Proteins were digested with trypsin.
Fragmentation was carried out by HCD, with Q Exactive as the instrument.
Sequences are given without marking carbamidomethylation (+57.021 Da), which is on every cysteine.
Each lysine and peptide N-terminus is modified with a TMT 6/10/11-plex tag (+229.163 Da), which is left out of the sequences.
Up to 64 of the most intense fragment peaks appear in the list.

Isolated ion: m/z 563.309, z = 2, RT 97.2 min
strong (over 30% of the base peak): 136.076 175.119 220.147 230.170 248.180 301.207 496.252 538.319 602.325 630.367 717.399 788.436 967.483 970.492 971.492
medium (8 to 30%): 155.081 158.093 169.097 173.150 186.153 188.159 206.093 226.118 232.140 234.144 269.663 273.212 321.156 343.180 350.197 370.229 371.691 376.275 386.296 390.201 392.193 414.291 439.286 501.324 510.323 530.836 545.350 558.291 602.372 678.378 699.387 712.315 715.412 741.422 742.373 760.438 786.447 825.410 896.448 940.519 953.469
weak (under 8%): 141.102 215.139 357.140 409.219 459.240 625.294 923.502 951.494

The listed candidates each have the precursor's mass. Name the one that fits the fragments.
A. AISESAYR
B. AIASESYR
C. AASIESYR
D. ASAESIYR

AISESAYR, labeled A. Count of matched b and y ions: 12 for A, 7 for B, 5 for C and 5 for D.

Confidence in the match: 0.99
Assignments: 136.08 [imm Y], 158.09 [y1-NH3], 175.12 [y1], 230.17 [cleaved tag], 273.21 [a1], 301.21 [b1], 321.16 [y2-NH3], 386.30 [a2], 392.19 [y3-NH3], 409.22 [y3], 414.29 [b2], 496.25 [y4], 501.32 [b3], 602.37 [a4], 625.29 [y5], 630.37 [b4], 699.39 [b5-H2O], 717.40 [b5], 760.44 [a6], 788.44 [b6], 825.41 [y7], 923.50 [a7], 951.49 [b7]